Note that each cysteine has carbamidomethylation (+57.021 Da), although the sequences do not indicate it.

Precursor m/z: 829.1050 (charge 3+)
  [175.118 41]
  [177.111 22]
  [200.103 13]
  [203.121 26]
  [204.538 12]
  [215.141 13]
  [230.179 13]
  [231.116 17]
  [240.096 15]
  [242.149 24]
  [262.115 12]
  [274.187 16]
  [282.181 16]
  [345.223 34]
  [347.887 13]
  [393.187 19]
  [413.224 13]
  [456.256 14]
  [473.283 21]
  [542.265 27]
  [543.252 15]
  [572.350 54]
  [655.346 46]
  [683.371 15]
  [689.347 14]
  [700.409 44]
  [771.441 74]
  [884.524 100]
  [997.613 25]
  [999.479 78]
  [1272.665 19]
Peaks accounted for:
| m/z | ion |
|---|---|
| 175.118 | y1 +R |
| 274.187 | y2 +V |
| 345.223 | y3 +A |
| 473.283 | y4 +Q |
| 572.350 | y5 +V |
| 700.409 | y6 +Q |
| 771.441 | y7 +A |
| 884.524 | y8 +L |
| 997.613 | y9 +I |
| 1272.665 | y11 +DC |
| 231.116 | b2 +VM |
| 456.256 | y4-NH3 |
| 203.121 | a2 |
| 200.103 | int(AQ) |
| 242.149 | int(IQ) |
| 282.181 | int(PAL) |
| 413.224 | int(MPAL) |
| 542.265 | int(PALME) |
| 655.346 | int(PALMEI) |
Rank 1: VMPALMEIIQSDCILAQVQAVR
Chance of being right: 99%
Molecular formula: C107H185N29O32S3 | Calculated monoisotopic mass: 2484.2903 Da | Error: +1.2 ppm | Intensity explained: 72% | Bond coverage: 11 of 21 | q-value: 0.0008 | From protein: Armadillo repeat-containing protein 12 (Armc12, Q80X86) | Protein's organism: Mus musculus

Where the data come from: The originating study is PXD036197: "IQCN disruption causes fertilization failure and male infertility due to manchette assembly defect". Taxonomy: Mus musculus. Sample conditions: strain: C57BL/6J; material: testis; time: 8 weeks of age; extract: calmodulin immunoprecipitation eluate. Digestion was done with trypsin. Which instrument? Q Exactive HF. Fragment m/z values are singly charged equivalents where a charge could be assigned, and as recorded otherwise.